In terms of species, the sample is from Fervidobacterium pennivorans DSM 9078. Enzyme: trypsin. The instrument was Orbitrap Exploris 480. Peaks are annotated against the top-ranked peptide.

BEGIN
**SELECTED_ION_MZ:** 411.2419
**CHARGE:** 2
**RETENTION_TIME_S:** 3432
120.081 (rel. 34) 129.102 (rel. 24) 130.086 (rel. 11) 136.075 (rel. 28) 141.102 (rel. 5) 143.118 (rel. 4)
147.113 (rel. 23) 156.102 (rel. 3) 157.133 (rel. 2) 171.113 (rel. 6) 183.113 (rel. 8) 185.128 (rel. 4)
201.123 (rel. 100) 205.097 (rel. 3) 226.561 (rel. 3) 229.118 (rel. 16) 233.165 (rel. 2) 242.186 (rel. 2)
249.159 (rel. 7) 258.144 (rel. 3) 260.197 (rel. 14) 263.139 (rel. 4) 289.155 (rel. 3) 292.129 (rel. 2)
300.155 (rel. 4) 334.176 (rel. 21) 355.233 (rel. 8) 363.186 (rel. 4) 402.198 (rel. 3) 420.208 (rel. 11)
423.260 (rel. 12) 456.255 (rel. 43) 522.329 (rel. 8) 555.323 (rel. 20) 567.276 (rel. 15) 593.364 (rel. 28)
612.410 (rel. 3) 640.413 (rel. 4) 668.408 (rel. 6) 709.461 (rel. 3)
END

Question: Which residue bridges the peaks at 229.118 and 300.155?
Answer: The difference is 71.037, which corresponds to alanine (A), residue mass 71.037.

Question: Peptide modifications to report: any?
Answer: No, nothing to report.

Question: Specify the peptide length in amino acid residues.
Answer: Residues: 7.

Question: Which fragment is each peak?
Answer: y1 147.11 | y2 260.20 | y3 423.26 | y4 522.33 | y5 593.36 | b2 229.12 | b3 300.16 | y1-H2O 129.10 | y1-NH3 130.09 | y2-H2O 242.19 | a2 201.12 | int. AV-CO 143.12 | int. LA-CO 157.13 | int. AV 171.11 | int. LA 185.13 | int. VY 263.14 | int. AVY 334.18 | Y immonium 136.08

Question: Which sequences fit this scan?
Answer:
1) DLAVYIK | very high, 98%

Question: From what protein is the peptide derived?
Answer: Lipid A core-O-antigen ligase-like enyme (Ferpe_0250, H9UA53), residues 682 to 688.